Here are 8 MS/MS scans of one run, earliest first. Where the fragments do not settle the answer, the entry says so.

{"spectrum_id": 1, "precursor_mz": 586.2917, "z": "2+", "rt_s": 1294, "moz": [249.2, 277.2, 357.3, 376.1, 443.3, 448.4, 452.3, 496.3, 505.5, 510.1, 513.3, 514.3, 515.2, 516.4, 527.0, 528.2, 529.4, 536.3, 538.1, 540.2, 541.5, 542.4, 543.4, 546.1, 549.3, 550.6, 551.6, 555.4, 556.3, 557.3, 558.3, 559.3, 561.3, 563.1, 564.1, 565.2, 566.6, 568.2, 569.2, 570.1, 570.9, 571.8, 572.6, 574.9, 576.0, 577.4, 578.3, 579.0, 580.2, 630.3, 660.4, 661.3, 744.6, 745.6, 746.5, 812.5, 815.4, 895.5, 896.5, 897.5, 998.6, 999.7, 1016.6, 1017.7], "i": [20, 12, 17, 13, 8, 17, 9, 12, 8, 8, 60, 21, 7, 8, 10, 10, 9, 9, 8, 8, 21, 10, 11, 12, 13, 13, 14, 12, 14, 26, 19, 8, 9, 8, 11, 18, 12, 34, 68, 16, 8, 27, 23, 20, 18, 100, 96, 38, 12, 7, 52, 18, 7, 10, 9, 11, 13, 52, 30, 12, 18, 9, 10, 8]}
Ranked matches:
1) YLC[+47.9847]SGSRPLK | fairly high, 85%
Mods: trioxidation on C3
Theoretical neutral mass: 1170.5703 Da
Organism: Homo sapiens
What each peak is: y3 = 357.3 | y4 = 513.3 | y7 = 744.6 | y8 = 895.5 | b2 = 277.2 | b7 = 815.4 | a2 = 249.2 | prec-H2O++ = 577.4 | y4 M+1 = 514.3 | y8 M+1 = 896.5

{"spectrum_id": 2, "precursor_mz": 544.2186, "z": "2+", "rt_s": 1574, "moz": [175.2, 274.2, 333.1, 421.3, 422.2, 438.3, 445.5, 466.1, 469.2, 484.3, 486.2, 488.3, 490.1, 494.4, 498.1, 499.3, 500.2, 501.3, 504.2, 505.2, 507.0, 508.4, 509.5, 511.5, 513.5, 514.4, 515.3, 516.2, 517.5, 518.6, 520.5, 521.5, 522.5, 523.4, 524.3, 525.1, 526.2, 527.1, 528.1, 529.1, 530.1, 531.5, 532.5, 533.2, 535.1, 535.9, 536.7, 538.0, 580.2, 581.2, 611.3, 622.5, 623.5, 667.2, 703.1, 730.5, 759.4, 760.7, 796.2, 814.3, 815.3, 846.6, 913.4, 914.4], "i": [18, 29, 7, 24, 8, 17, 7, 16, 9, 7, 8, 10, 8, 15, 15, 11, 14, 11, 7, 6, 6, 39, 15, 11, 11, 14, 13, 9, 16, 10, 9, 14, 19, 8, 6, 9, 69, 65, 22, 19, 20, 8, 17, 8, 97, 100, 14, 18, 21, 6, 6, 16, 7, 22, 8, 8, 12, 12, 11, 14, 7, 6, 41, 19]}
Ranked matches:
1) C[+47.9847]GPC[+57.0215]NSFVR | fairly high, 85%
Mods: trioxidation on C1 and carbamidomethylation on C4
Theoretical neutral mass: 1086.4223 Da
Organism: Homo sapiens
What each peak is: y1 = 175.2 | y2 = 274.2 | y3 = 421.3 | y4 = 508.4 | y5 = 622.5 | b4 = 466.1 | b5 = 580.2 | b6 = 667.2 | b7 = 814.3 | b8 = 913.4 | b7-H2O = 796.2 | prec-H2O++ = 535.1 | y3 M+1 = 422.2 | y4 M+1 = 509.5 | b5 M+1 = 581.2 | y5 M+1 = 623.5 | b7 M+1 = 815.3 | b8 M+1 = 914.4

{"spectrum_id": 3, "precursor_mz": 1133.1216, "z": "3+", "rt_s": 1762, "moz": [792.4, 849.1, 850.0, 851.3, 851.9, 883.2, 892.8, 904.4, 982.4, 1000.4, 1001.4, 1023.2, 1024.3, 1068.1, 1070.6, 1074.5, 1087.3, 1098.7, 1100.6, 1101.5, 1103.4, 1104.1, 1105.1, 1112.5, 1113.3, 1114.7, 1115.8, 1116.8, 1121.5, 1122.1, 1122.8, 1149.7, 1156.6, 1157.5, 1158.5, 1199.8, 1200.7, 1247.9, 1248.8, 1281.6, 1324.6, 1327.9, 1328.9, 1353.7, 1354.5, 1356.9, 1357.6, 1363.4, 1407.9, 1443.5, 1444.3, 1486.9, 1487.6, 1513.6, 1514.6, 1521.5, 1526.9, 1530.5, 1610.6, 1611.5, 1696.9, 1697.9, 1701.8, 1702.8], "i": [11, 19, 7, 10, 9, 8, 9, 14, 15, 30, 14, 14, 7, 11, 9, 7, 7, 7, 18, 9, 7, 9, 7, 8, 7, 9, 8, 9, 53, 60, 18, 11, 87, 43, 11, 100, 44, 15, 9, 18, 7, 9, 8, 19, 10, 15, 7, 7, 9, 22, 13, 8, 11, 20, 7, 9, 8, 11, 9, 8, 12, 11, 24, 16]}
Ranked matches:
1) VSC[+57.0215]HTTC[+47.9847]YRPAC[+57.0215]VISTC[+57.0215]PRPVC[+57.0215]C[+57.0215]ASSC[+57.0215]C[+57.0215] | fairly high, 85%
Mods: carbamidomethylation on C3, trioxidation on C7, carbamidomethylation on C12, carbamidomethylation on C17, carbamidomethylation on C22, carbamidomethylation on C23, carbamidomethylation on C27 and carbamidomethylation on C28
Theoretical neutral mass: 3396.3365 Da
Organism: Homo sapiens
What each peak is: y7 = 904.4 | y9 = 1100.6 | y11 = 1353.7 | y12 = 1513.6 | y14 = 1701.8 | y19++ = 1121.5 | y20++ = 1199.8 | y22++ = 1356.9 | b8 = 1000.4 | b9 = 1156.6 | b11 = 1324.6 | b13++ = 792.4 | b14 = 1696.9 | b14++ = 849.1 | b15++ = 892.8 | b17++ = 1023.2 | b19++ = 1149.7 | b21++ = 1247.9 | b22++ = 1327.9 | b23++ = 1407.9 | b24++ = 1443.5 | b25++ = 1486.9 | b26++ = 1530.5 | b27++ = 1610.6 | b8-H2O = 982.4 | b26-H2O++ = 1521.5 | b8 M+1 = 1001.4 | y9 M+1 = 1101.5 | b9 M+1 = 1157.5 | y11 M+1 = 1354.5 | y12 M+1 = 1514.6 | b14 M+1 = 1697.9 | y14 M+1 = 1702.8

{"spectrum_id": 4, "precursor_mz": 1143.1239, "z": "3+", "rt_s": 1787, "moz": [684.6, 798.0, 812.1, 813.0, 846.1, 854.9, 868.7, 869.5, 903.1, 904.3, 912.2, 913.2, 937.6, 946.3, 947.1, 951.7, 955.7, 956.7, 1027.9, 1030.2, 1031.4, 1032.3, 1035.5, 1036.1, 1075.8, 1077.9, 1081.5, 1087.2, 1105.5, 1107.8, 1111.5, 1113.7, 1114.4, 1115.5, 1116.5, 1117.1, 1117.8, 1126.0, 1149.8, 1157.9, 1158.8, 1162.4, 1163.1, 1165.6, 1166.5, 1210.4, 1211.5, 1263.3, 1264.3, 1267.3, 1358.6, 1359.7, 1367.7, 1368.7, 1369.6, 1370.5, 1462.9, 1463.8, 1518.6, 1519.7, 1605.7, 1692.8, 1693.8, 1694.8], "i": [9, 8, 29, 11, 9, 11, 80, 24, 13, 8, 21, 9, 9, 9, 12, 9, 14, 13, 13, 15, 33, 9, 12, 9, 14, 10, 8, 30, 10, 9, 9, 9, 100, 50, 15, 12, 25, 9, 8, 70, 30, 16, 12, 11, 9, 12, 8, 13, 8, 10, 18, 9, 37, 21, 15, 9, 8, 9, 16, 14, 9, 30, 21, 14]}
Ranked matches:
1) VSC[+57.0215]HTTC[+57.0215]YRPTC[+57.0215]VISSC[+47.9847]PRPLC[+57.0215]C[+57.0215]ASSC[+57.0215]C[+57.0215] | low, 40%
What each peak is: y9 = 1114.4 | y11 = 1367.7 | y11++ = 684.6 | y12 = 1518.6 | y13 = 1605.7 | y14 = 1692.8 | y20++ = 1210.4 | y26+++ = 1081.5 | b9 = 1165.6 | b13++ = 812.1 | b14++ = 868.7 | b15++ = 912.2 | b16++ = 955.7 | b17++ = 1031.4 | b19++ = 1157.9 | y9 M+1 = 1115.5 | b9 M+1 = 1166.5 | y11 M+1 = 1368.7 | y12 M+1 = 1519.7 | y14 M+1 = 1693.8

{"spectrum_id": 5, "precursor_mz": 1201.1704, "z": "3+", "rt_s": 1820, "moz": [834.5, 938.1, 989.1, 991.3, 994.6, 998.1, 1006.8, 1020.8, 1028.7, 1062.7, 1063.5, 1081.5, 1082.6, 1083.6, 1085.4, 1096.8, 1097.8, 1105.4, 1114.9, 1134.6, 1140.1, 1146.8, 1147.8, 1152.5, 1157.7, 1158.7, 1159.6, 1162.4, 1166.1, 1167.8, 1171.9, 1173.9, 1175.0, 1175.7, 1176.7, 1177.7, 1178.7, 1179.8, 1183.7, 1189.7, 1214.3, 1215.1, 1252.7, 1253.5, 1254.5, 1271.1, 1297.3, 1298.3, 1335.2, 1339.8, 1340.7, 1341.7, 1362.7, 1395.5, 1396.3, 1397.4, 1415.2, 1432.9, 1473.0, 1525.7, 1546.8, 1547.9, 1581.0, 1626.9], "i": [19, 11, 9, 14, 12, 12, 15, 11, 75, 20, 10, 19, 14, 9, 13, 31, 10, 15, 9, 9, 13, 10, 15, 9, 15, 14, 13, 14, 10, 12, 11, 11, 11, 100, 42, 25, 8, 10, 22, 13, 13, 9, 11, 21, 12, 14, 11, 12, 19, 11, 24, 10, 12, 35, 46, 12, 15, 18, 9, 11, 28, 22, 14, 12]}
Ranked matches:
1) SLLESEDC[+57.0215]KLPC[+57.0215]NPC[+57.0215]ATTNASGN[+0.9840]SC[+57.0215]GPC[+57.0215]GTSQK | medium, 80%
2) SLLESEDC[+57.0215]KLPC[+57.0215]NPC[+57.0215]ATTN[+0.9840]ASGNSC[+57.0215]GPC[+57.0215]GTSQK | very low, 5%
Same sequence; the site is what is uncertain.
Organism: Homo sapiens
What each peak is under the best match: y8 = 834.5 | y9 = 994.6 | y10 = 1081.5 | y12 = 1253.5 | y13 = 1340.7 | y15 = 1525.7 | y20++ = 1028.7 | y23++ = 1214.3 | b10 = 1175.7 | b13 = 1546.8 | b16++ = 938.1 | b10-H2O = 1157.7 | y16 or b14-NH3 = 1626.9 | y10 M+1 = 1082.6 | b10 M+1 = 1176.7 | y12 M+1 = 1254.5 | y13 M+1 = 1341.7 | b13 M+1 = 1547.9

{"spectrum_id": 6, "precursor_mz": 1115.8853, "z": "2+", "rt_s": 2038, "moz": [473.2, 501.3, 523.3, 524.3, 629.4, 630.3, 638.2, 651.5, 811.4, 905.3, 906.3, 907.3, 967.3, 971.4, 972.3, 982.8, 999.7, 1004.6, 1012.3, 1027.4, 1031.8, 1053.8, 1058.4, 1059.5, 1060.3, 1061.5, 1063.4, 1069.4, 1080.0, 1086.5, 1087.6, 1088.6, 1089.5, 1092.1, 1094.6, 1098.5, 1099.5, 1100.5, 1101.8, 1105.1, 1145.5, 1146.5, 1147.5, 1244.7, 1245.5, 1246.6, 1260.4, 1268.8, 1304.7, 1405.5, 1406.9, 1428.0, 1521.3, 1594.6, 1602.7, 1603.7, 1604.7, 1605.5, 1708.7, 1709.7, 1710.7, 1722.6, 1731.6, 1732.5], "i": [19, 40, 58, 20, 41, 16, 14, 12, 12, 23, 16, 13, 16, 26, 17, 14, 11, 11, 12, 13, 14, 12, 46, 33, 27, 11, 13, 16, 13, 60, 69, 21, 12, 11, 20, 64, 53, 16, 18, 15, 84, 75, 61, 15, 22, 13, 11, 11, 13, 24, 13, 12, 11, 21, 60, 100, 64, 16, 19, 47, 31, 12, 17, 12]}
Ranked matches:
1) TTC[+57.0215]FQPTC[+47.9847]VSSC[+57.0215]C[+57.0215]QPSC[+57.0215]C[+57.0215] | very low, 35%
What each peak is: y4 = 523.3 | y5 = 651.5 | y6 = 811.4 | y7 = 971.4 | y8 = 1058.4 | y9 = 1145.5 | b5 = 638.2 | b9 = 1086.5 | b14 = 1708.7 | y4 M+1 = 524.3 | y7 M+1 = 972.3 | y8 M+1 = 1059.5 | y9 M+1 = 1146.5

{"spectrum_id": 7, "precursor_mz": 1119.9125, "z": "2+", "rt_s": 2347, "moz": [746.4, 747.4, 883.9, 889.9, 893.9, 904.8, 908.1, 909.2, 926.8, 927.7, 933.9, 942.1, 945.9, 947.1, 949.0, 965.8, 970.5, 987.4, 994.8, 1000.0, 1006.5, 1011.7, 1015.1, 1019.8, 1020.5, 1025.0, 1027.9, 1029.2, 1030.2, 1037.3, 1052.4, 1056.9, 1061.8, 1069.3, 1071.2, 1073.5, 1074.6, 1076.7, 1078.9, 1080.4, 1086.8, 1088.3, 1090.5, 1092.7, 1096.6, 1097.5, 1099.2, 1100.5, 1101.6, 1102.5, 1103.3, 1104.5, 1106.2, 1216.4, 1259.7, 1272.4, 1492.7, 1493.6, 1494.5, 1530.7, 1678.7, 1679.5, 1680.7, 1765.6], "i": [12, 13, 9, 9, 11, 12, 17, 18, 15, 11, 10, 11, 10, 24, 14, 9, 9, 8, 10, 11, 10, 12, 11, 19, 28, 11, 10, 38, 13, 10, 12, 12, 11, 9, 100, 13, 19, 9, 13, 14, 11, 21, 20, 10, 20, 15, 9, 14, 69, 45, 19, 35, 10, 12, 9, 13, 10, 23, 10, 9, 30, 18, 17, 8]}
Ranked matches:
1) YSC[+57.0215]C[+57.0215]HPSC[+57.0215]YGGYWSSGFY via the M+1 peak | fairly high, 90%
Mods: carbamidomethylation on C3, carbamidomethylation on C4 and carbamidomethylation on C8
Theoretical neutral mass: 2236.8077 Da
Organism: Homo sapiens
What each peak is: y6 = 746.4 | y13 = 1530.7 | b8 = 1052.4 | b10 = 1272.4 | b12 = 1492.7 | b13 = 1678.7 | b14 = 1765.6 | b17++ or y17-H2O++ = 1029.2 | b13 M+1 = 1679.5

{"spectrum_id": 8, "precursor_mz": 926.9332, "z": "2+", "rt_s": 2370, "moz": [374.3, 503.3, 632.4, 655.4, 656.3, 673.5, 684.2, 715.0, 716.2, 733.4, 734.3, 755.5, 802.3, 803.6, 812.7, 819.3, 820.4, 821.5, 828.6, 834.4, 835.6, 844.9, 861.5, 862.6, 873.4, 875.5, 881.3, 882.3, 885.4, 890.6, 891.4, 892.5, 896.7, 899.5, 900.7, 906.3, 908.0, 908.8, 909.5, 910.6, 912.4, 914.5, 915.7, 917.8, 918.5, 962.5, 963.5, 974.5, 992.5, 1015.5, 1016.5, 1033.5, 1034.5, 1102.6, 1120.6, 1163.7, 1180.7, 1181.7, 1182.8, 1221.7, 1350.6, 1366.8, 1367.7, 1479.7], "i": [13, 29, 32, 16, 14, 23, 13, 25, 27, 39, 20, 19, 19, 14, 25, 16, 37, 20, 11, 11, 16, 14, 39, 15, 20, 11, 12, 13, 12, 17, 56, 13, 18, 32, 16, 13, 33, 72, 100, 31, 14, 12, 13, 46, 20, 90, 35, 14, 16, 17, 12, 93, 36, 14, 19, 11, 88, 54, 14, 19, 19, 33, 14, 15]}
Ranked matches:
1) EVEQ[+0.9840]WFATQTEELNK | fairly high, 90%
Mods: deamidation on Q4
Theoretical neutral mass: 1851.8527 Da
What each peak is: y3 = 374.3 | y4 = 503.3 | y5 = 632.4 | y6 = 733.4 | y7 = 861.5 | y8 = 962.5 | y9 = 1033.5 | y10 = 1180.7 | y11 = 1366.8 | b5 = 673.5 | b6 = 820.4 | b7 = 891.4 | b8 = 992.5 | b9 = 1120.6 | b10 = 1221.7 | b11 = 1350.6 | b12 = 1479.7 | b6-H2O = 802.3 | b7-H2O = 873.4 | b8-H2O = 974.5 | b9-H2O = 1102.6 | prec-H2O++ = 917.8 | y6 M+1 = 734.3 | b6 M+1 = 821.5 | b7 M+1 = 892.5 | y8 M+1 = 963.5 | y9 M+1 = 1034.5 | y10 M+1 = 1181.7 | y11 M+1 = 1367.7

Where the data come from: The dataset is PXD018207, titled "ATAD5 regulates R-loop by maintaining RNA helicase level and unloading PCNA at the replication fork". Material from Homo sapiens was analysed. Conditions of this sample: strain: HEK293T; material: nuclear extract; extract: Strep-Tactin pull-down. Digest: trypsin. Spectra were recorded on Orbitrap Fusion Lumos using CID fragmentation. Expect fragment mass errors of up to 0.5 m/z.